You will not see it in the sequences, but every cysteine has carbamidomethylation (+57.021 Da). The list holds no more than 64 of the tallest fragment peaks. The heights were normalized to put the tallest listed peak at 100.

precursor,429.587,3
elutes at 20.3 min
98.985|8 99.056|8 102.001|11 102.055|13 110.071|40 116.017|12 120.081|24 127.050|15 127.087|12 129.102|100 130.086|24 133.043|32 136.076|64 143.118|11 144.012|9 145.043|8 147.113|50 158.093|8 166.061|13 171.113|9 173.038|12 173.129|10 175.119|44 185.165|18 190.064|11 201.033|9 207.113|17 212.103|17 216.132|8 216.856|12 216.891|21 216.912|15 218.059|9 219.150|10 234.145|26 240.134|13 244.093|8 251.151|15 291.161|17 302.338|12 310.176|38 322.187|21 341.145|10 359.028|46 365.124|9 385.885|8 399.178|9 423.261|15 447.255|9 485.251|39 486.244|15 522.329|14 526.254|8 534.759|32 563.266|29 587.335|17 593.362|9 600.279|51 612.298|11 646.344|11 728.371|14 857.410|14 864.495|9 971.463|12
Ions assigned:
147.113 → y1
310.176 → y2
423.261 → y3
522.329 → y4
593.362 → y5
587.335 → y10^2+
251.151 → b2
864.495 → b8
129.102 → y1-H2O
130.086 → y1-NH3
110.071 → imm H
136.076 → imm Y
Peptide call: IHKVDTAVIYK [99%]
Modified residues: none
Monoisotopic mass: 1285.7394 Da
Bond coverage: 7 of 10
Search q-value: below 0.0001
Protein match: Mitotic spindle checkpoint protein MAD2 (QR46_3417, A0A132NRC3)
Species: Giardia duodenalis
Apparently also in the isolation window: CGPNEKDYFR/3 at m/z 429.19, with y1 175.119, b2 218.059, y2 322.187, y3 485.251, y4 600.279, y5 728.371, y6 857.410, y7 971.463

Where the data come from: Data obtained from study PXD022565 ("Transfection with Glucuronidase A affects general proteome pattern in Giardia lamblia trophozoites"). Organism: Giardia duodenalis assemblage B. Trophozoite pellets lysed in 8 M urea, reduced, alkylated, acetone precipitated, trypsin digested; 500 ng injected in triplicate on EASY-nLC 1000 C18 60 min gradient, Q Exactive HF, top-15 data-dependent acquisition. Sample details: strain: WBC6; material: trophozoites; genotype: wild type (untransfected); medium: modified TYI-S-33. The digest was prepared with trypsin. Data were collected with HCD fragmentation on Q Exactive HF.